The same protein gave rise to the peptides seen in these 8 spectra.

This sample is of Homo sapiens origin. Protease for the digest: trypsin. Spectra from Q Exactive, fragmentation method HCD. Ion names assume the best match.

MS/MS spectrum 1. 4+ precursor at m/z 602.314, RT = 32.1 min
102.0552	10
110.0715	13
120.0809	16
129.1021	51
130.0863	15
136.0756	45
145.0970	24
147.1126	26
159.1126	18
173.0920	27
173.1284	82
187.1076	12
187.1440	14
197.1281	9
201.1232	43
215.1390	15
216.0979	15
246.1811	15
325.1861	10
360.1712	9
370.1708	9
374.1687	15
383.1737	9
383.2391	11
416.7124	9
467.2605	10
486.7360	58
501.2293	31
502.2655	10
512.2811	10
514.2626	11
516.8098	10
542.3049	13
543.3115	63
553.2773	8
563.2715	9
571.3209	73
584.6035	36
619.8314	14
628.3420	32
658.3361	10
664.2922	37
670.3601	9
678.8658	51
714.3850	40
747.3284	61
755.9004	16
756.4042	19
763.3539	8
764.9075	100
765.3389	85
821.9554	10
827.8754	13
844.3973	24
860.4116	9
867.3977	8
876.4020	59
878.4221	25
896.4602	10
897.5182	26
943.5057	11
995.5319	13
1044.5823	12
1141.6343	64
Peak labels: 147.1126 [y1+] | 246.1811 [y2+] | 383.2391 [y3+] | 512.2811 [y4+] | 897.5182 [y8+] | 1044.5823 [y9+] | 1141.6343 [y10+] | 571.3209 [y10++] | 628.3420 [y11++] | 678.8658 [y12++] | 714.3850 [y13++] | 764.9075 [y14++] | 501.2293 [b5+] | 664.2922 [b6+] | 765.3389 [b7+] | 383.1737 [b7++] | 878.4221 [b8+] | 129.1021 [y1-H2O+] | 130.0863 [y1-NH3+] | 619.8314 [y11-NH3++] | 755.9004 [y14-H2O++] | 747.3284 [b7-H2O+] | 374.1687 [b7-H2O++] | 860.4116 [b8-H2O+] | 145.0970 [internal TA-CO] | 173.0920 [internal TA] | 187.1440 [internal TI-CO] | 197.1281 [internal TI-H2O] | 215.1390 [internal TI] | 216.0979 [internal TN] | 102.0552 [E immonium] | 110.0715 [H immonium] | 120.0809 [F immonium] | 136.0756 [Y immonium] | 756.4042 [y14-H2O++ M+1]
Interpretation: KDAGEYTITATNPFGTKVEHVK
Estimated confidence: very strong, 99%
Runners-up: none found

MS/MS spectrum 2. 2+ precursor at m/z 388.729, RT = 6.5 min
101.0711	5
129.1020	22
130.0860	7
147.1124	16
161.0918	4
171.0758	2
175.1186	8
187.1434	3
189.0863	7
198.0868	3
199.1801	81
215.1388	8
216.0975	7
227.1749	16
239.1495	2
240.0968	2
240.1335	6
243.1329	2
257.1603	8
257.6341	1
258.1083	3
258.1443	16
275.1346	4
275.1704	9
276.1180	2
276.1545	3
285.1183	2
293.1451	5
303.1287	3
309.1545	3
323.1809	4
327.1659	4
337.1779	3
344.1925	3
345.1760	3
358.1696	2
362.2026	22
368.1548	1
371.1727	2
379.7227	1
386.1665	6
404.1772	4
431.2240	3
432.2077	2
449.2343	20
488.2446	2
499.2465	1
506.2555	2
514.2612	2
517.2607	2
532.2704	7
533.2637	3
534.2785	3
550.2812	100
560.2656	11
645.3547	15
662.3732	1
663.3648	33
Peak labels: 147.1124 [y1+] | 275.1704 [y2+] | 362.2026 [y3+] | 449.2343 [y4+] | 550.2812 [y5+] | 663.3648 [y6+] | 227.1749 [b2+] | 129.1020 [y1-H2O+] | 130.0860 [y1-NH3+] | 257.1603 [y2-H2O+] | 258.1443 [y2-NH3+] | 344.1925 [y3-H2O+] | 345.1760 [y3-NH3+] | 431.2240 [y4-H2O+] | 432.2077 [y4-NH3+] | 532.2704 [y5-H2O+] | 645.3547 [y6-H2O+] | 323.1809 [y6-H2O++] | 199.1801 [a2+] | 379.7227 [p-H2O++] | 161.0918 [internal TS-CO] | 171.0758 [internal TS-H2O] | 187.1434 [internal LT-CO] | 189.0863 [internal TS] | 198.0868 [internal SQ-H2O] | 215.1388 [internal LT] | 216.0975 [internal SQ] | 258.1083 [internal TSS-H2O] | 276.1180 [internal TSS] | 285.1183 [internal SSQ-H2O] | 303.1287 [internal SSQ] | 404.1772 [internal TSSQ] | 101.0711 [Q immonium]
Interpretation: LLTSSQK
Estimated confidence: very strong, 99%
Runners-up: none found

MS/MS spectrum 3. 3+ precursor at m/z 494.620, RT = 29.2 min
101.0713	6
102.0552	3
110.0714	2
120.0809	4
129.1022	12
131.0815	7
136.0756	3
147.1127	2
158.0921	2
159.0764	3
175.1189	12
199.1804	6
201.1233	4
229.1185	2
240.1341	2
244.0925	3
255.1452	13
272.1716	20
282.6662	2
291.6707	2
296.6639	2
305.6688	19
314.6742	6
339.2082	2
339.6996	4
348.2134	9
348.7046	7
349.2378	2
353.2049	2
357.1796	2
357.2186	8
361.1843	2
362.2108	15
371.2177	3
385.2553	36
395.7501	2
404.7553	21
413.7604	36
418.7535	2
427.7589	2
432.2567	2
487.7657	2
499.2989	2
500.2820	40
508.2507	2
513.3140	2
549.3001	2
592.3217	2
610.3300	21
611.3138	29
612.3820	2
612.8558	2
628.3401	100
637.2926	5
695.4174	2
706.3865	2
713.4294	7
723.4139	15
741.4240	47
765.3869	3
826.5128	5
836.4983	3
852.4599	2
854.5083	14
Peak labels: 175.1189 [y1+] | 272.1716 [y2+] | 385.2553 [y3+] | 500.2820 [y4+] | 612.8558 [y10++] | 513.3140 [b4+] | 628.3401 [b5+] | 314.6742 [b5++] | 741.4240 [b6+] | 371.2177 [b6++] | 854.5083 [b7+] | 427.7589 [b7++] | 549.3001 [b9++] | 158.0921 [y1-NH3+] | 255.1452 [y2-NH3+] | 240.1341 [b2-H2O+] | 610.3300 [b5-H2O+] | 611.3138 [b5-NH3+] | 305.6688 [b5-H2O++] | 723.4139 [b6-H2O+] | 362.2108 [b6-H2O++] | 836.4983 [b7-H2O+] | 418.7535 [b7-H2O++] | 102.0552 [a1+] | 713.4294 [a6+] | 826.5128 [a7+] | 201.1233 [internal DL-CO] | 229.1185 [internal DL] | 244.0925 [internal QD] | 357.1796 [internal IQD] | 499.2989 [internal KRVD] | 101.0713 [Q immonium]
Interpretation: EKRVDLIQDLPR
Estimated confidence: very strong, 99%
Runners-up: none found

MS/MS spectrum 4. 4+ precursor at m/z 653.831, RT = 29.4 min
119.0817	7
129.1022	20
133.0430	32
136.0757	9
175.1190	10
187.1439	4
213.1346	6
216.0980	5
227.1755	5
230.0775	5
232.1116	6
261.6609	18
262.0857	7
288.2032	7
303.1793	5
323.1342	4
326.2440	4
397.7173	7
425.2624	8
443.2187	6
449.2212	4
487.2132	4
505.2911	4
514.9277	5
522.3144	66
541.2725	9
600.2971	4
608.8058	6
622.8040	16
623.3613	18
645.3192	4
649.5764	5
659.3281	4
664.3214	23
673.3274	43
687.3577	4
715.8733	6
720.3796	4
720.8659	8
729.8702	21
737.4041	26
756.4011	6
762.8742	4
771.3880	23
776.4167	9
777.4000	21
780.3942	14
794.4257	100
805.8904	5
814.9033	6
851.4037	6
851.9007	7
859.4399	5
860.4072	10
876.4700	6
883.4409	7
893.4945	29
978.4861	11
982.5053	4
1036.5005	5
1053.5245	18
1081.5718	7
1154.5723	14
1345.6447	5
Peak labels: 175.1190 [y1+] | 288.2032 [y2+] | 425.2624 [y3+] | 213.1346 [y3++] | 522.3144 [y4+] | 261.6609 [y4++] | 623.3613 [y5+] | 737.4041 [y6+] | 794.4257 [y7+] | 397.7173 [y7++] | 893.4945 [y8+] | 1053.5245 [y9+] | 1154.5723 [y10+] | 230.0775 [b2+] | 487.2132 [b4+] | 600.2971 [b5+] | 756.4011 [b6+] | 541.2725 [b10++] | 622.8040 [b11++] | 1345.6447 [b12+] | 673.3274 [b12++] | 449.2212 [b12+++] | 729.8702 [b13++] | 780.3942 [b14++] | 860.4072 [b15++] | 505.2911 [y4-NH3+] | 303.1793 [y5-H2O++] | 720.3796 [y6-NH3+] | 776.4167 [y7-H2O+] | 777.4000 [y7-NH3+] | 876.4700 [y8-NH3+] | 1036.5005 [y9-NH3+] | 814.9033 [y14-NH3++] | 664.3214 [b12-H2O++] | 720.8659 [b13-H2O++] | 771.3880 [b14-H2O++] | 851.4037 [b15-H2O++] | 851.9007 [b15-NH3++] | 649.5764 [p-NH3++++] | 216.0980 [internal NT] | 262.0857 [internal TC(cam)] | 133.0430 [C(cam) immonium] | 136.0757 [Y immonium]
Interpretation: DNKEIRPGGNYTITC(cam)VGNTPHLR
Estimated confidence: very strong, 99%
Runners-up: none found

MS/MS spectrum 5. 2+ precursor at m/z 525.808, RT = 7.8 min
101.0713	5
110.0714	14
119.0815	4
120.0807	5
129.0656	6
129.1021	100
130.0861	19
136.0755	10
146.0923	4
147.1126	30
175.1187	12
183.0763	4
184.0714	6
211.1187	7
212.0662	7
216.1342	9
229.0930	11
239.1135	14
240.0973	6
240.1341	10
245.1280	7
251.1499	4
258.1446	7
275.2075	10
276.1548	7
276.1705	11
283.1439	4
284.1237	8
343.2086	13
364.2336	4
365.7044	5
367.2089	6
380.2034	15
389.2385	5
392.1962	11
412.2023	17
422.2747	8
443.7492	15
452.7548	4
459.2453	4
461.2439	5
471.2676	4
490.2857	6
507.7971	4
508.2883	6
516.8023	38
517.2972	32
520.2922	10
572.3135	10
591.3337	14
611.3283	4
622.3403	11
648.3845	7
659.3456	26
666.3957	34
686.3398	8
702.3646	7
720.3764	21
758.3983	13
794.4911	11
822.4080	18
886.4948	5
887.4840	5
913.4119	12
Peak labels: 147.1126 [y1+] | 275.2075 [y2+] | 422.2747 [y3+] | 666.3957 [y5+] | 794.4911 [y6+] | 452.7548 [b7++] | 129.1021 [y1-H2O+] | 130.0861 [y1-NH3+] | 389.2385 [y6-NH3++] | 239.1135 [b2-H2O+] | 240.0973 [b2-NH3+] | 367.2089 [b3-H2O+] | 611.3283 [b5-H2O+] | 758.3983 [b6-H2O+] | 886.4948 [b7-H2O+] | 887.4840 [b7-NH3+] | 443.7492 [b7-H2O++] | 101.0713 [a1+] | 516.8023 [p-H2O++] | 517.2972 [p-NH3++] | 392.1962 [internal PFF] | 520.2922 [internal KPFF] | 120.0807 [F immonium]
Interpretation: QQKPFFKK
Estimated confidence: very strong, 99%
Runners-up: none found

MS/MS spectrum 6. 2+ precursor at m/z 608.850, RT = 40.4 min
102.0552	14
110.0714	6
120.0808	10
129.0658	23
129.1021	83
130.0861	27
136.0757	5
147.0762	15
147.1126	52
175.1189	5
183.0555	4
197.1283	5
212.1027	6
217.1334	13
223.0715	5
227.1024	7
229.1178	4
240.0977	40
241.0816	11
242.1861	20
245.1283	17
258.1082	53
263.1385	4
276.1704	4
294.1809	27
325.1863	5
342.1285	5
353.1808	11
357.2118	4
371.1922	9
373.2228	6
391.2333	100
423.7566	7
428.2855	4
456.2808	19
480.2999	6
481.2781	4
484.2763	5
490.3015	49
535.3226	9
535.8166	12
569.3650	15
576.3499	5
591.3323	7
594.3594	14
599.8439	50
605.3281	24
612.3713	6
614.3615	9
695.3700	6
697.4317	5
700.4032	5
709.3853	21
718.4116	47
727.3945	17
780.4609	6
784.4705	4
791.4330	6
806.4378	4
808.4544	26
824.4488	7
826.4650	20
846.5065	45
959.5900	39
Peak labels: 147.1126 [y1+] | 294.1809 [y2+] | 391.2333 [y3+] | 490.3015 [y4+] | 605.3281 [y5+] | 718.4116 [y6+] | 846.5065 [y7+] | 423.7566 [y7++] | 959.5900 [y8+] | 480.2999 [y8++] | 258.1082 [b2+] | 371.1922 [b3+] | 612.3713 [b5+] | 727.3945 [b6+] | 826.4650 [b7+] | 129.1021 [y1-H2O+] | 130.0861 [y1-NH3+] | 276.1704 [y2-H2O+] | 373.2228 [y3-H2O+] | 700.4032 [y6-H2O+] | 535.3226 [y9-H2O++] | 535.8166 [y9-NH3++] | 240.0977 [b2-H2O+] | 241.0816 [b2-NH3+] | 353.1808 [b3-H2O+] | 481.2781 [b4-H2O+] | 594.3594 [b5-H2O+] | 709.3853 [b6-H2O+] | 808.4544 [b7-H2O+] | 102.0552 [a1+] | 599.8439 [p-H2O++] | 197.1283 [internal VP] | 217.1334 [internal PF-CO] | 229.1178 [internal ID] | 242.1861 [internal LK] | 245.1283 [internal PF] | 357.2118 [internal KID] | 456.2808 [internal KIDV] | 120.0808 [F immonium]
Interpretation: EQLKIDVPFK
Estimated confidence: very strong, 99%
Runners-up: none found

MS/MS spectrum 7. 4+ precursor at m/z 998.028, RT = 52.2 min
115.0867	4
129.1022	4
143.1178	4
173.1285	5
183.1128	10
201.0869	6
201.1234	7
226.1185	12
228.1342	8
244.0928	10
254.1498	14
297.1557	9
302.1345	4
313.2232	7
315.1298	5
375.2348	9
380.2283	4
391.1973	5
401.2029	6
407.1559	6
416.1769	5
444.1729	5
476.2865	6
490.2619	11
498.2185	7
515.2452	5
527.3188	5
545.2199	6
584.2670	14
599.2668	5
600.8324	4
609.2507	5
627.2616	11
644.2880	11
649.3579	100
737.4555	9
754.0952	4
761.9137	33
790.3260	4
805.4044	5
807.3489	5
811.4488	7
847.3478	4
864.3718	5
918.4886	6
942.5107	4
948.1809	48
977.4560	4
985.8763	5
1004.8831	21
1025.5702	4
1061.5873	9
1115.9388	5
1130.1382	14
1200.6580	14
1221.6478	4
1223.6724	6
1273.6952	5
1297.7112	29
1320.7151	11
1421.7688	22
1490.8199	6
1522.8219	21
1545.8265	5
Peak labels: 375.2348 [y3+] | 490.2619 [y4+] | 805.4044 [y7+] | 918.4886 [y8+] | 1200.6580 [y11+] | 600.8324 [y11++] | 1297.7112 [y12+] | 649.3579 [y12++] | 1522.8219 [y14+] | 761.9137 [y14++] | 811.4488 [y15++] | 1130.1382 [y21++] | 1273.6952 [y24++] | 1421.7688 [y27++] | 948.1809 [y27+++] | 985.8763 [y28+++] | 1004.8831 [y29+++] | 1061.5873 [y31+++] | 1115.9388 [y32+++] | 201.1234 [b2+] | 401.2029 [b4+] | 515.2452 [b5+] | 644.2880 [b6+] | 807.3489 [b7+] | 864.3718 [b8+] | 977.4560 [b9+] | 183.1128 [b2-H2O+] | 254.1498 [b3-H2O+] | 498.2185 [b5-NH3+] | 627.2616 [b6-NH3+] | 790.3260 [b7-NH3+] | 847.3478 [b8-NH3+] | 173.1285 [a2+] | 201.0869 [internal AE] | 226.1185 [internal PQ] | 228.1342 [internal GIG] | 244.0928 [internal EN] | 297.1557 [internal PAQ] | 302.1345 [internal TAE] | 315.1298 [internal AEN] | 380.2283 [internal PPGK] | 391.1973 [internal YGIG] | 407.1559 [internal NEY] | 416.1769 [internal TAEN] | 444.1729 [internal AENE] | 584.2670 [internal PAQTAD]
Interpretation: VTAENEYGIGLPAQTADPIKVAEVPQPPGKITVDDVTR
Estimated confidence: very strong, 99%
Runners-up: none found

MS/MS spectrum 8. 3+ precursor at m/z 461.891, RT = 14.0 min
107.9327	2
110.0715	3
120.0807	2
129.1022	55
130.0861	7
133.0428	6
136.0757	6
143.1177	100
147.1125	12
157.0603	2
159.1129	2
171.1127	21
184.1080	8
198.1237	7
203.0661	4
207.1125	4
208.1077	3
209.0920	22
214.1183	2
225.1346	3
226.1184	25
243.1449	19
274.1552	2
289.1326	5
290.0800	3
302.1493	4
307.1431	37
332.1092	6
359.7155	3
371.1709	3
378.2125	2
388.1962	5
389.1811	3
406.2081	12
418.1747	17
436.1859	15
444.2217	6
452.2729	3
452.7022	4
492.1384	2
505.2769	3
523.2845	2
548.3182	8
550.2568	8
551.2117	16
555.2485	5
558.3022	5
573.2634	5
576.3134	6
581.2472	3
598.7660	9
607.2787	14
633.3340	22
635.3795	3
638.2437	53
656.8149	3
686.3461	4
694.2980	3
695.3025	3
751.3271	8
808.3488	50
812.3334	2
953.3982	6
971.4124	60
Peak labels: 147.1125 [y1+] | 307.1431 [y2+] | 436.1859 [y3+] | 551.2117 [y4+] | 638.2437 [y5+] | 751.3271 [y6+] | 808.3488 [y7+] | 971.4124 [y8+] | 550.2568 [y9++] | 607.2787 [y10++] | 656.8149 [y11++] | 171.1127 [b2+] | 576.3134 [b5+] | 633.3340 [b6+] | 129.1022 [y1-H2O+] | 130.0861 [y1-NH3+] | 289.1326 [y2-H2O+] | 418.1747 [y3-H2O+] | 953.3982 [y8-H2O+] | 598.7660 [y10-NH3++] | 198.1237 [b4-H2O++] | 558.3022 [b5-H2O+] | 143.1177 [a2+] | 548.3182 [a5+] | 203.0661 [internal SD] | 214.1183 [internal VN] | 243.1449 [internal NK] | 290.0800 [internal EC(cam)] | 332.1092 [internal SDE] | 406.2081 [internal NKY] | 492.1384 [internal SDEC(cam)] | 505.2769 [internal VNKY] | 133.0428 [C(cam) immonium] | 136.0757 [Y immonium]
Interpretation: AVNKYGISDEC(cam)K
Estimated confidence: very strong, 99%
Runners-up: none found

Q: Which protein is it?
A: Titin (TTN, Q8WZ42).